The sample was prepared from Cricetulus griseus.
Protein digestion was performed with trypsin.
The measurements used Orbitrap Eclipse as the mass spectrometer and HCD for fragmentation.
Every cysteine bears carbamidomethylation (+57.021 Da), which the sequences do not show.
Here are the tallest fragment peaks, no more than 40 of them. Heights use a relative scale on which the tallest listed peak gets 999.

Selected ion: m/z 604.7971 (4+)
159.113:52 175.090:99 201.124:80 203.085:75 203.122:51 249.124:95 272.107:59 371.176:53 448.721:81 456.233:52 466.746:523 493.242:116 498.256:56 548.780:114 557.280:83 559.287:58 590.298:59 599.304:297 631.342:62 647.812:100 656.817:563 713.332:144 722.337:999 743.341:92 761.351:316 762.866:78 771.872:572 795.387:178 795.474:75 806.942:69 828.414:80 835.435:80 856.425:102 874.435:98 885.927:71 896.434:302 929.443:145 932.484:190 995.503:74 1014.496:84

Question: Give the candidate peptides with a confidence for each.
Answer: MASVGLSDIVMDTTVTHTTSHGR
Certainty: near certain

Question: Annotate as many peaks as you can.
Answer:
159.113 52 ?
175.090 99 a2+
201.124 80 int. LS
203.085 75 b2+
203.122 51 ?
249.124 95 ?
272.107 59 b3-H2O+
371.176 53 b4-H2O+
448.721 81 y8++
456.233 52 y4+
466.746 523 ?
493.242 116 ?
498.256 56 y9++
548.780 114 y10++
557.280 83 y5+
559.287 58 b6+
590.298 59 y11-H2O++
599.304 297 y11++
631.342 62 ?
647.812 100 y12-H2O++
656.817 563 y12++
713.332 144 y13-H2O++
722.337 999 y13++
743.341 92 b8-H2O+
761.351 316 b8+
762.866 78 y14-H2O++
771.872 572 y14++
795.387 178 y7+
795.474 75 ?
806.942 69 ?
828.414 80 y15++
835.435 80 ?
856.425 102 b9-H2O+
874.435 98 b9+
885.927 71 y16++
896.434 302 y8+
929.443 145 y17++
932.484 190 ?
995.503 74 y9+
1014.496 84 y19++

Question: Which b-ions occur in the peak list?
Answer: b2, b6, b8 and b9.

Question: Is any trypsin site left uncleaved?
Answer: It has none.